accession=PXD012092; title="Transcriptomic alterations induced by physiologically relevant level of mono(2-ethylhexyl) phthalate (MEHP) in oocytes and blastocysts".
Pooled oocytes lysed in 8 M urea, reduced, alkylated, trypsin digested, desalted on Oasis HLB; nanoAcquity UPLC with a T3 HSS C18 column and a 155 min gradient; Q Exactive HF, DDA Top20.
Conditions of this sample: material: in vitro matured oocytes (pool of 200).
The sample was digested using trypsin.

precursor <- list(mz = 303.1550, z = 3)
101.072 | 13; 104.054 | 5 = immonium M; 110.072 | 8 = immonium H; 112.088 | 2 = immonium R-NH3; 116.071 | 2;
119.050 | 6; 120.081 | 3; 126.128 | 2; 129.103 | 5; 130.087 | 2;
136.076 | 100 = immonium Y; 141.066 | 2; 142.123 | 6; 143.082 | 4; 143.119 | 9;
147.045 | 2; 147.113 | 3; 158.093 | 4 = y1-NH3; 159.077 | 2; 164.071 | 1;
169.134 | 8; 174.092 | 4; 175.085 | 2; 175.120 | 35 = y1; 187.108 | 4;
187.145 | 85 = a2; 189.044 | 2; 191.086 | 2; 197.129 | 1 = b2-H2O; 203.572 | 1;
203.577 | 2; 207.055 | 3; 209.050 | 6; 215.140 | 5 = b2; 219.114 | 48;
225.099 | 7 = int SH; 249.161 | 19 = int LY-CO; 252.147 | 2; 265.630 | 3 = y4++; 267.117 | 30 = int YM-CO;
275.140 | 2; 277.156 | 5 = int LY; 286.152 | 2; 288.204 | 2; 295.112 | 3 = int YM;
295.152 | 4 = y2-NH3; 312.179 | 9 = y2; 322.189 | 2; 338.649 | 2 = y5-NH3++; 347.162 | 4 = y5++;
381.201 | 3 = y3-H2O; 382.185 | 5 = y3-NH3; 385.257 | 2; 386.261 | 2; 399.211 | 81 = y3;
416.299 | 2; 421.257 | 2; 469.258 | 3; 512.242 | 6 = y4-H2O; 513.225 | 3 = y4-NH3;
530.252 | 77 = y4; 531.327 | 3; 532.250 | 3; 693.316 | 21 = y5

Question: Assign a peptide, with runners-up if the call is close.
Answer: TLYMSHR, confident, 99%

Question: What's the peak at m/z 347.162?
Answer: The peak at m/z 347.162 is assigned to y5++, which represents the last 5 residues (YMSHR), charge 2+.

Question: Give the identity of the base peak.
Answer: What appears at m/z 136.076 is immonium Y, namely the immonium ion of tyrosine.

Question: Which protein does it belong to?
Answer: Extended synaptotagmin-1 (ESYT1, A0AAF6DMB5), residues 123 to 129.

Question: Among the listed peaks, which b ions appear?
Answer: b2.